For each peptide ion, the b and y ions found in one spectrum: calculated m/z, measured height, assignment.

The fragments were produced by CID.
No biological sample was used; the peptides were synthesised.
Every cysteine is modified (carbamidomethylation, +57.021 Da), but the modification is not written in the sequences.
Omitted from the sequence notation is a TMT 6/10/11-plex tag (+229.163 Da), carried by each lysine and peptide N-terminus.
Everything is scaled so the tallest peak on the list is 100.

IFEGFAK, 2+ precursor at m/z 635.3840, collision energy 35
343.254 43 b_1
376.276 21 y_1
447.313 24 y_2
464.260 2 y_6++
490.323 28 b_2
594.381 14 y_3
619.365 57 b_3
651.403 67 y_4
676.387 11 b_4
780.445 33 y_5
823.455 17 b_5
894.492 16 b_6
927.514 100 y_6

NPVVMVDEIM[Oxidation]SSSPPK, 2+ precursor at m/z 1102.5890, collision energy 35
344.213 15 b_1
376.276 32 y_1
441.266 6 b_2
473.328 12 y_2
540.334 24 b_3
570.381 100 y_3
639.403 38 b_4
657.413 29 y_4
744.445 12 y_5
770.443 32 b_5
831.477 24 y_6
832.925 6 y_13++
869.512 35 b_6
978.513 15 y_7
984.539 56 b_7
1113.581 18 b_8
1220.639 24 y_9
1226.665 29 b_9
1335.666 21 y_10
1373.701 12 b_10
1434.735 12 y_11
1460.733 6 b_11
1547.765 6 b_12
1565.775 21 y_12
1634.797 21 b_13
1664.844 6 y_13
1860.965 12 y_15

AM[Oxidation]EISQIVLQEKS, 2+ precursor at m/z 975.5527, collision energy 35
463.308 43 y_2
577.285 29 b_3
592.350 29 y_3
690.369 29 b_4
720.409 43 y_4
833.493 71 y_5
905.460 14 b_6
923.031 100 b_12++
932.561 71 y_6
1018.544 29 b_7
1045.646 29 y_7
1117.612 29 b_8
1173.704 14 y_8
1230.697 14 b_9
1260.736 71 y_9
1373.820 29 y_10

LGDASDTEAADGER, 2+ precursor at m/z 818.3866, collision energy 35
343.254 7 b_1
361.183 80 y_3
400.276 4 b_2
476.210 15 y_4
515.303 71 b_3
547.247 3 y_5
586.340 5 b_4
618.284 18 y_6
673.372 5 b_5
747.327 2 y_7
788.399 63 b_6
848.374 50 y_8
889.446 3 b_7
963.401 3 y_9
1018.489 20 b_8
1050.433 6 y_10
1089.526 12 b_9
1121.471 55 y_11
1160.563 20 b_10
1236.497 2 y_12
1275.590 100 b_11
1293.519 11 y_13
1332.612 2 b_12
1461.654 8 b_13

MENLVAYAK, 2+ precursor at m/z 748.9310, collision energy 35
361.211 16 b_1
376.276 33 y_1
390.744 5 y_5++
447.313 35 y_2
490.253 34 b_2
504.308 2 y_7++
604.296 83 b_3
610.376 57 y_3
681.413 98 y_4
717.380 100 b_4
780.482 63 y_5
816.449 89 b_5
887.486 58 b_6
893.566 58 y_6
1007.609 44 y_7
1050.549 36 b_7
1121.586 28 b_8
1136.651 33 y_8

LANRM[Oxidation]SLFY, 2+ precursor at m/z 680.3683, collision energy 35
329.150 30 y_2
342.721 5 b_4++
343.254 14 b_1
414.291 5 b_2
416.705 4 y_6++
442.234 13 y_3
459.755 7 b_6++
473.726 1 y_7++
516.297 26 b_7++
528.334 4 b_3
529.266 1 y_4
589.831 100 b_8++
684.435 2 b_4
831.471 1 b_5
832.402 4 y_6
918.503 5 b_6
946.445 2 y_7
1017.482 16 y_8
1031.587 13 b_7

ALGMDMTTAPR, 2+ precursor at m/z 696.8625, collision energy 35
272.172 4 y_2
273.156 7 y_5++
301.207 18 b_1
343.209 4 y_3
414.291 13 b_2
444.257 3 y_4
471.313 7 b_3
545.304 3 y_5
602.353 9 b_4
676.345 100 y_6
717.380 88 b_5
791.372 6 y_7
848.421 6 b_6
922.412 5 y_8
949.468 4 b_7
979.434 25 y_9
1050.516 8 b_8
1092.518 23 y_10
1121.553 18 b_9
1218.606 3 b_10

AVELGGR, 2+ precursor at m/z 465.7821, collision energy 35
175.119 17 y_1
201.627 1 y_4++
232.140 3 y_2
289.162 5 y_3
301.207 19 b_1
315.682 3 y_6++
400.276 17 b_2
402.246 96 y_4
529.318 100 b_3
531.289 11 y_5
630.357 26 y_6
642.402 29 b_4
699.424 25 b_5
756.445 30 b_6

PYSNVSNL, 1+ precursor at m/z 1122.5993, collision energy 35
490.286 20 b_2
577.318 19 b_3
691.361 89 b_4
790.430 100 b_5
877.462 49 b_6
991.505 77 b_7

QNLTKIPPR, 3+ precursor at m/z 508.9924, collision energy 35
175.119 9 y_1
272.172 2 y_2
358.229 8 b_1
369.224 20 y_3
420.287 3 y_5++
470.811 6 y_6++
472.272 12 b_2
482.309 10 y_4
522.334 54 b_5++
527.353 7 y_7++
578.876 100 b_6++
584.374 23 y_8++
585.356 8 b_3
627.403 7 b_7++
675.929 19 b_8++
686.403 82 b_4
839.566 1 y_5
940.614 1 y_6

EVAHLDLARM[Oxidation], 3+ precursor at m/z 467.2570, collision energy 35
333.692 100 b_4++
359.213 4 b_1
367.697 4 y_6++
390.234 20 b_5++
393.191 9 y_3
436.226 7 y_7++
447.748 55 b_6++
504.290 7 b_7++
506.276 20 y_4
529.318 57 b_3
539.808 4 b_8++
617.859 4 b_9++
621.302 54 y_5
666.377 18 b_4
734.387 32 y_6

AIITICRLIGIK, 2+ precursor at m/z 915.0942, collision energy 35
301.207 37 b_1
376.276 100 y_1
414.291 67 b_2
489.360 19 y_2
527.375 48 b_3
529.323 11 b_7++
546.381 96 y_3
585.865 7 b_8++
601.386 19 y_8++
628.423 33 b_4
642.407 7 b_9++
651.910 11 y_9++
659.465 37 y_4
670.918 26 b_10++
708.452 15 y_10++
727.460 30 b_11++
741.507 22 b_5
764.994 30 y_11++
772.549 33 y_5
928.651 15 y_6
1057.639 19 b_7
1088.681 44 y_7
1170.723 22 b_8
1201.765 26 y_8
1283.807 85 b_9
1302.813 85 y_9
1340.828 26 b_10
1415.897 63 y_10
1453.913 85 b_11
1528.981 44 y_11

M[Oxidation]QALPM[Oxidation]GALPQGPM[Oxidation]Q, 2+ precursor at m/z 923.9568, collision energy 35
391.165 2 y_3
448.186 5 y_4
576.245 5 y_5
673.297 81 y_6
689.385 28 b_4
786.381 16 y_7
857.419 18 y_8
914.440 8 y_9
933.474 1 b_6
990.495 1 b_7
1061.475 13 y_10
1158.528 26 y_11
1174.616 100 b_9
1271.612 3 y_12
1399.728 9 b_11
1456.749 4 b_12

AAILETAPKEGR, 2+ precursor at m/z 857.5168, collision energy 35
301.207 26 b_1
361.183 2 y_3
372.244 62 b_2
485.328 88 b_3
494.293 5 y_7++
558.814 1 y_8++
598.413 51 b_4
615.356 6 y_9++
671.898 2 y_10++
677.429 5 b_9++
707.417 11 y_11++
718.441 3 y_4
727.455 84 b_5
741.950 13 b_10++
770.461 23 b_11++
815.494 78 y_5
828.503 43 b_6
886.531 37 y_6
899.540 33 b_7
987.578 84 y_7
996.593 3 b_8
1116.621 55 y_8
1229.705 100 y_9
1342.789 37 y_10
1353.851 6 b_9
1413.826 29 y_11
1482.893 28 b_10
1539.915 16 b_11